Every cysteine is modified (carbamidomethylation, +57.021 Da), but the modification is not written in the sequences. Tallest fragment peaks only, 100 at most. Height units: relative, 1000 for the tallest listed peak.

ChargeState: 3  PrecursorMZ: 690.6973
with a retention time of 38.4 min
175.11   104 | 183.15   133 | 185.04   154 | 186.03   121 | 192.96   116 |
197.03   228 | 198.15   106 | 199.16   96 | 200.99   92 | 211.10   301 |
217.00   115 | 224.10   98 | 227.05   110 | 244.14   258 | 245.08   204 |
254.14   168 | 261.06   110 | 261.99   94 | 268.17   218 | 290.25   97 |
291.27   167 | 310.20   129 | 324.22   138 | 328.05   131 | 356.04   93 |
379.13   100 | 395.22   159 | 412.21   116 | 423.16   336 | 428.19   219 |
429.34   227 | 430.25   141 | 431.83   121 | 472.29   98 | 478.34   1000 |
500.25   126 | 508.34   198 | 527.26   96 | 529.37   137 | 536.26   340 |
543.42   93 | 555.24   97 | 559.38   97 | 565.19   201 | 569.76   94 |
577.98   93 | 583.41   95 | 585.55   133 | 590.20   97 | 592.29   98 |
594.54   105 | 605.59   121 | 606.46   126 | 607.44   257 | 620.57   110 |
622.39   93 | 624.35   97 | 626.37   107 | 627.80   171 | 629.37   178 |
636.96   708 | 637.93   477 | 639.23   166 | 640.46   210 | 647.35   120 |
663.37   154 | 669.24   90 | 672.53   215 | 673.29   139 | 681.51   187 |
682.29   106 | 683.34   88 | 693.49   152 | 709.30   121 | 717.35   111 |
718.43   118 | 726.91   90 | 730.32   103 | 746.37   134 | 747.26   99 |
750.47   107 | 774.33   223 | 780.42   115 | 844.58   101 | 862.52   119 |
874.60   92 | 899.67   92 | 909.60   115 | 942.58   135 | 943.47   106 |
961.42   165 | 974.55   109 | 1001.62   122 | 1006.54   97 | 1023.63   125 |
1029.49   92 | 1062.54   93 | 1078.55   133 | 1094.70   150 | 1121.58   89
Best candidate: no confident match
Neutral mass: 2069.070 Da

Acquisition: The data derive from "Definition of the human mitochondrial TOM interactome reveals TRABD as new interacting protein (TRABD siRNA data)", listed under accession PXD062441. Sample species: Homo sapiens. The sample: strain: HEK293 Flp-In T-REx; material: whole cell lysate; medium: SILAC DMEM high glucose with 10% dialyzed FBS; time: 72 h after siRNA transfection; silac mix: TRABD siRNA versus non-targeting siRNA. Digestion: trypsin. Spectra from Orbitrap Ascend, fragmentation method HCD. Fragment m/z values are accurate only to about 0.5.